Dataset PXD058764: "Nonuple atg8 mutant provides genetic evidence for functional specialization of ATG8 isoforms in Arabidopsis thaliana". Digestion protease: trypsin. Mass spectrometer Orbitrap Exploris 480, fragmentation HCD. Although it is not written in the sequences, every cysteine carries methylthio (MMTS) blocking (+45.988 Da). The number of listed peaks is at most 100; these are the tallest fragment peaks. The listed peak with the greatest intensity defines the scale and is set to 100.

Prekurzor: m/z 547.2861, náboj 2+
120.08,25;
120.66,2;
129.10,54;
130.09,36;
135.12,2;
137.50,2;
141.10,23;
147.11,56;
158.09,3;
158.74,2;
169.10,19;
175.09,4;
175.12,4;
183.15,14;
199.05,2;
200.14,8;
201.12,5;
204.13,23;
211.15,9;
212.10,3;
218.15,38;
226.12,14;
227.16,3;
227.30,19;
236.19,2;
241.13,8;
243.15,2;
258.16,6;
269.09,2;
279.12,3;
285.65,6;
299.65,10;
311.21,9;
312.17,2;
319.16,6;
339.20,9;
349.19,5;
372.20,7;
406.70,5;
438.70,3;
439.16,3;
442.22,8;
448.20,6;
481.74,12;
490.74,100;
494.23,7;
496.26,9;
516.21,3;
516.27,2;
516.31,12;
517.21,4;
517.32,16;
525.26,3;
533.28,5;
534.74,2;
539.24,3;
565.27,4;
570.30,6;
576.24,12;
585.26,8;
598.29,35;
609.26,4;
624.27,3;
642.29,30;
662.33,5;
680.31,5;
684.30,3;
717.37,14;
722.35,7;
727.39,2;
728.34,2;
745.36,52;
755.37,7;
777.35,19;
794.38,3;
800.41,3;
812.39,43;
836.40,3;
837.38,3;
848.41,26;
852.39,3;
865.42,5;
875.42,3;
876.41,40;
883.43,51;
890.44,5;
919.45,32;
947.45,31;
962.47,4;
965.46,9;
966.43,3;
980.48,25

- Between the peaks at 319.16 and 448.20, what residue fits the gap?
  A gap of 129.04 fits glutamate (E), residue mass 129.04.

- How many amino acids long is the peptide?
  Peptide length = 11 residues.

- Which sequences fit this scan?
  IPAGIGHEDGK
Confidence in the match: secure, 99%

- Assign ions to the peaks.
  y1 +K	147.11
y2 +G	204.13
y3 +D	319.16
y4 +E	448.20
y5 +H	585.26
y6 +G	642.29
y7 +I	755.37
y8 +G	812.39
y8^2	406.70
y9 +A	883.43
y9^2	442.22
y10 +P	980.48
y10^2	490.74
b2 +IP	211.15
b4 +AG	339.20
b9	890.44
y1-18	129.10
y1-17	130.09
y6-18	624.27
y8-18	794.38
y9-18	865.42
y10-18	962.47
y10-18^2	481.74
a2	183.15
a4	311.21
internal PA-28	141.10
internal PA	169.10
internal PAG	226.12
internal GHED	439.16
internal PAGIGH	533.28

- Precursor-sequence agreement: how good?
  Theoretical m/z 547.2855; mass error +1.2 ppm.

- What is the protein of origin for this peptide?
  (thale cress) hypothetical protein (AT9943_LOCUS17850, A0A7G2FAW2), residues 98 to 108; number of other genes with the same peptide: 4.

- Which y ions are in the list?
  y1, y2, y3, y4, y5, y6, y7, y8, y9 and y10.